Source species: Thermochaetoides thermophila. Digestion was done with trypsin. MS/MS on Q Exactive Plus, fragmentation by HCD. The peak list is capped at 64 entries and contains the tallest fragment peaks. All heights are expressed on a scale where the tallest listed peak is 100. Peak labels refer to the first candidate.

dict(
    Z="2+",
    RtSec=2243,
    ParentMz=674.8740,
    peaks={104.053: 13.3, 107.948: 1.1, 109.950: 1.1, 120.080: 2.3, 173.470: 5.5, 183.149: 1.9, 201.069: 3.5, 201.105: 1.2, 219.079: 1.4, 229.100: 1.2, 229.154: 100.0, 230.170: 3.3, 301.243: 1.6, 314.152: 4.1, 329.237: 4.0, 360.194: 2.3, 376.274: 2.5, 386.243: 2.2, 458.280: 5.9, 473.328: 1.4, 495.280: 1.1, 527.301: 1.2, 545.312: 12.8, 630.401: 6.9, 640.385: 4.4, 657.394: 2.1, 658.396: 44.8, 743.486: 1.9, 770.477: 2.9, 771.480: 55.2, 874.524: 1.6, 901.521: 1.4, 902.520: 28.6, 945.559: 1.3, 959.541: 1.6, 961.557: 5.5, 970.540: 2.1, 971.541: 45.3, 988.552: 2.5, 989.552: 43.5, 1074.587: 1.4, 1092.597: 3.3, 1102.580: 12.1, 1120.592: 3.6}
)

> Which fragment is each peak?
y2 +PL = 229.154 | y3 +M = 360.194 | b1 +[TMT6plex]-V = 329.237 | b2 +E = 458.280 | b3 +S = 545.312 | b4 +I = 658.396 | b5 +L = 771.480 | b6 +M = 902.520 | b7 +S = 989.552 | b8 +M = 1120.592 | b3-H2O = 527.301 | b4-H2O = 640.385 | b7-H2O = 971.541 | b8-H2O = 1102.580 | a1 = 301.243 | a4 = 630.401 | a5 = 743.486 | a6 = 874.524 | a7 = 961.557 | a8 = 1092.597 | MS-H2O internal = 201.069 | MP-CO internal = 201.105 | MS internal = 219.079 | MP internal = 229.100 | imm M = 104.053 | tag ion = 230.170

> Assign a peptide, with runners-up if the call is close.
[TMT6plex]-VESILMSMPL
Match confidence: firm

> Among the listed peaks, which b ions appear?
b1, b2, b3, b4, b5, b6, b7 and b8.

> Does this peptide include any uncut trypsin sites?
Missed sites: 0.

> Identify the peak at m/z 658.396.
Identity of m/z 658.396: b4 - the first 4 residues (VESI), charge 1+.